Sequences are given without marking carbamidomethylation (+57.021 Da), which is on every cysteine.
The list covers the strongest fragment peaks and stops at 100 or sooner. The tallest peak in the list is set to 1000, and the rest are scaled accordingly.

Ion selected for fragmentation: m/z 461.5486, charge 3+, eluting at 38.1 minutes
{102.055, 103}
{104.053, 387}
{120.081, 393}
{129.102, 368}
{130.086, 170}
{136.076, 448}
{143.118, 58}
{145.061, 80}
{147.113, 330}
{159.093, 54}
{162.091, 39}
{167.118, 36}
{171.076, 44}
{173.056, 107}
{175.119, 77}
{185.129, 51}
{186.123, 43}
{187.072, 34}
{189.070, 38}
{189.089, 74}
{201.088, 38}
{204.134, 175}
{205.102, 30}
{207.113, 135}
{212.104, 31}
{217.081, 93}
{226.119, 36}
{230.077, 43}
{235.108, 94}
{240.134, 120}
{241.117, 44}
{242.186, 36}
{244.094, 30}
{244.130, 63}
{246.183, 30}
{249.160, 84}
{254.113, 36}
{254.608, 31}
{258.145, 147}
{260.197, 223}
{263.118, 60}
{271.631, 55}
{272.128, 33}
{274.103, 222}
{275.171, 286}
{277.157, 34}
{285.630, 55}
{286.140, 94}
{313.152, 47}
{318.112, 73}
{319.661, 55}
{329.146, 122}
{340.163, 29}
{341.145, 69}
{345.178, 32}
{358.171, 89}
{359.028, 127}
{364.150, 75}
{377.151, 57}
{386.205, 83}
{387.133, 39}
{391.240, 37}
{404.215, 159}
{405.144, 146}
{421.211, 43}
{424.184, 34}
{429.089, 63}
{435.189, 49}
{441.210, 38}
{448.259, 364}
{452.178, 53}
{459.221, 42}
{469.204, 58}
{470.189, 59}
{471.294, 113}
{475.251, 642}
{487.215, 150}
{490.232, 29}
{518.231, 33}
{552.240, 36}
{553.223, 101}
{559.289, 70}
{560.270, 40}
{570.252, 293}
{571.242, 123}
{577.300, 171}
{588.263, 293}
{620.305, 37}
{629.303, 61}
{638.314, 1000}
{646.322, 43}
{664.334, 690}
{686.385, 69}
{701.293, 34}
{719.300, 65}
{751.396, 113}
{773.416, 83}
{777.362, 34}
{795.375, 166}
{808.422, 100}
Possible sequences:
#1 KDNETMSEGMIK - very strong
Elemental formula: C55H95N15O22S2 | Calculated monoisotopic mass: 1381.6218 Da | Matched intensity: 44% | Cleavages seen: 10 of 11 | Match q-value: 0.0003 | Measured neutral mass: 1381.624 Da | Stretches of unproven order: K1-D2
Fragment matches: 147.113 (y1); 260.197 (y2); 391.240 (y3); 448.259 (y4); 577.300 (y5); 664.334 (y6); 795.375 (y7); 570.252 (y10^2+); 244.130 (b2); 358.171 (b3); 487.215 (b4); 588.263 (b5); 719.300 (b6); 129.102 (y1-H2O); 130.086 (y1-NH3); 242.186 (y2-H2O); 559.289 (y5-H2O); 560.270 (y5-NH3); 646.322 (y6-H2O); 777.362 (y7-H2O); 226.119 (b2-H2O); 340.163 (b3-H2O); 341.145 (b3-NH3); 171.076 (b3-NH3^2+); 469.204 (b4-H2O); 470.189 (b4-NH3); 235.108 (b4-H2O^2+); 285.630 (b5-H2O^2+); 701.293 (b6-H2O); 553.223 (b10-H2O^2+); 459.221 (a4); 274.103 (internal SEG); 318.112 (internal EGM); 405.144 (internal MSEG); 102.055 (imm. E); 104.053 (imm. M)

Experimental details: This sample is of Segatella baroniae B14 origin. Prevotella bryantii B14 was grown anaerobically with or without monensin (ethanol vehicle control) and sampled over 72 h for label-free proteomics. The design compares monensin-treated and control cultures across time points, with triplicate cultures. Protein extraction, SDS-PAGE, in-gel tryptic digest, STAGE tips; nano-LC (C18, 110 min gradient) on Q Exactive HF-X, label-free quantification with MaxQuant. Proteolytic enzyme: trypsin. Fragmentation type: HCD.